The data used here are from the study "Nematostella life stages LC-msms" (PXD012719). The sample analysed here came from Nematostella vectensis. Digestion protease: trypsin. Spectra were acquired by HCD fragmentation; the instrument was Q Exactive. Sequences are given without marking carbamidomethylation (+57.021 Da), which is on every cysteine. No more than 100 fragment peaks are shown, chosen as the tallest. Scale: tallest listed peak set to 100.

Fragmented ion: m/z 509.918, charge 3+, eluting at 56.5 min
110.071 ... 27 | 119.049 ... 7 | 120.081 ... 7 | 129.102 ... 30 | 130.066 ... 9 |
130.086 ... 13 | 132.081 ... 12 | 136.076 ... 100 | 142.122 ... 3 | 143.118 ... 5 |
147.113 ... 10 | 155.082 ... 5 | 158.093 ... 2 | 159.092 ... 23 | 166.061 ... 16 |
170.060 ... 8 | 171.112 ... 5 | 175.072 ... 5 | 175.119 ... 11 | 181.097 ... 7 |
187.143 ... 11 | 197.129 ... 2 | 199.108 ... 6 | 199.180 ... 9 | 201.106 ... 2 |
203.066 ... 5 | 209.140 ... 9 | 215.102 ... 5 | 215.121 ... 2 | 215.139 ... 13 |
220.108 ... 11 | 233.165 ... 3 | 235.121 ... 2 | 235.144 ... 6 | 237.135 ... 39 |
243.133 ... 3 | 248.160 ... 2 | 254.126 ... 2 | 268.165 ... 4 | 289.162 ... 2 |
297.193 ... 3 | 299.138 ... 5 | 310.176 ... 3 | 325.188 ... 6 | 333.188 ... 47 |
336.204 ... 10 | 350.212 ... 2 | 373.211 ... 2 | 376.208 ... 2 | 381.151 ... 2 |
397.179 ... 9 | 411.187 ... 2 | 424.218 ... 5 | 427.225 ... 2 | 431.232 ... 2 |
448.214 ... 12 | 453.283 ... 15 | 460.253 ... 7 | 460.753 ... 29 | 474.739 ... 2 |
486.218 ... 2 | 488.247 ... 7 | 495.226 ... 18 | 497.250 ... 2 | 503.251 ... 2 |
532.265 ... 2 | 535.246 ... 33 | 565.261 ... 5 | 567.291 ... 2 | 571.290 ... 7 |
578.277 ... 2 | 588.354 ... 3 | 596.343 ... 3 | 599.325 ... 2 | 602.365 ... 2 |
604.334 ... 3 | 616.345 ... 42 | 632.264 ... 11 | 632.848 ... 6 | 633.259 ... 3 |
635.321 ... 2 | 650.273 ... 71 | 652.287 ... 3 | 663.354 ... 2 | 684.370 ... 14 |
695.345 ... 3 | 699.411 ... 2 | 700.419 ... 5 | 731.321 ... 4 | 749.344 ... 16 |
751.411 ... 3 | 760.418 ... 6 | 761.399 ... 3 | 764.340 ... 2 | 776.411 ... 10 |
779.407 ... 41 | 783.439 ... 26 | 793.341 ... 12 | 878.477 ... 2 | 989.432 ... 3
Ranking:
  KGPGLYYVDSDGTR	99%
Calculated mass: 1526.7365 Da
Share of listed intensity explained: 47%
Protein: Proteasome subunit beta (NEMVEDRAFT_v1g173323, A7SQV3)
Position in protein: 181-194
Protein's organism: Nematostella vectensis
Measured neutral mass: 1526.732 Da
Stretches of unproven order: K1-L5, G12-T13
Ion assignments: [(136.076, "imm Y"), (650.273, "y6"), (333.188, "y3"), (616.345, "b6"), (779.407, "b7"), (535.246, "y5"), (749.344, "y7"), (453.283, "b5"), (448.214, "y4"), (632.264, "y6-H2O"), (175.119, "y1"), (488.247, "b9-H2O++"), (325.188, "GPGL internal"), (175.072, "DS-CO internal"), (143.118, "GL-CO internal"), (215.102, "VD internal"), (155.082, "GP internal"), (203.066, "DS internal"), (171.112, "GL internal"), (268.165, "PGL internal"), (588.354, "a6"), (751.411, "a7"), (761.399, "b7-H2O"), (158.093, "y1-NH3"), (878.477, "b8"), (497.250, "b9++"), (431.232, "b8-NH3++")]